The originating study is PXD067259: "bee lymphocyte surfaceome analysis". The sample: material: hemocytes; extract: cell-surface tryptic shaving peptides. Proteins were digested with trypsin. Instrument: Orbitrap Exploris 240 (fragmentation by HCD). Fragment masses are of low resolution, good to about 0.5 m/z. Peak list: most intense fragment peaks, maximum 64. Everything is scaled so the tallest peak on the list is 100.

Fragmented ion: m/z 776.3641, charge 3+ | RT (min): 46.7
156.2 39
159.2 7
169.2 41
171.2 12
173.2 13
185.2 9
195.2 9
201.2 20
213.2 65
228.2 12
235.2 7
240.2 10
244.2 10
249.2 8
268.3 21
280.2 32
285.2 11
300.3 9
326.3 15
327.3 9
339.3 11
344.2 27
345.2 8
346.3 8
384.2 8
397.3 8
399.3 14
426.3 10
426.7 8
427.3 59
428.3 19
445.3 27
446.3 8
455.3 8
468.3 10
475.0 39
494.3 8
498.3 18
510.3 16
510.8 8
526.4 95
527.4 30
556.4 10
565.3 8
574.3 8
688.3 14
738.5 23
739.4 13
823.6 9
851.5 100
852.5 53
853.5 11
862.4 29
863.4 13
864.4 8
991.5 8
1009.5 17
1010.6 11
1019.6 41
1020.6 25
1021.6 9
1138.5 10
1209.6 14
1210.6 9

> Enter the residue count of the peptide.
It contains 22 residues.

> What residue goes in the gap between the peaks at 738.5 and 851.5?
The separation is 113.0, consistent with leucine or isoleucine (L/I) at residue mass 113.1.

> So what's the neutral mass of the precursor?
The expression (m/z − 1.00728) × 3 evaluates to 2326.070 Da.

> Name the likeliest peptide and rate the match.
AAHFVPDLPAVAEFSSNETMGH
Estimated confidence: 99%

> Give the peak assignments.
y1 (156.2) | y2 (213.2) | y3 (344.2) | y4 (445.3) | y5 (574.3) | y6 (688.3) | y8 (862.4) | y9 (1009.5) | y10 (1138.5) | y11 (1209.6) | b3 (280.2) | b4 (427.3) | b5 (526.4) | b7 (738.5) | b8 (851.5) | b8^2+ (426.3) | b9^2+ (475.0) | b10 (1019.6) | b10^2+ (510.3) | y2-H2O (195.2) | y3-H2O (326.3) | y5-H2O (556.4) | y9-H2O (991.5) | a4 (399.3) | a5 (498.3) | a8 (823.6) | b4 isotope (428.3) | y4 isotope (446.3) | b5 isotope (527.4) | b7 isotope (739.4) | b8 isotope (852.5) | y8 isotope (863.4) | y9 isotope (1010.6) | b10 isotope (1020.6) | y11 isotope (1210.6)

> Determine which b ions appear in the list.
b3, b4, b5, b7, b8, b9 and b10.

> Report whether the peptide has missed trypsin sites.
Count: 0.

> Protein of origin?
acetyl-CoA C-acyltransferase (551775, A0A7M7RCD8), residues 192 to 213.

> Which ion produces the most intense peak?
mz=851.5; ion=b8; description=the first 8 residues (AAHFVPDL), charge 1+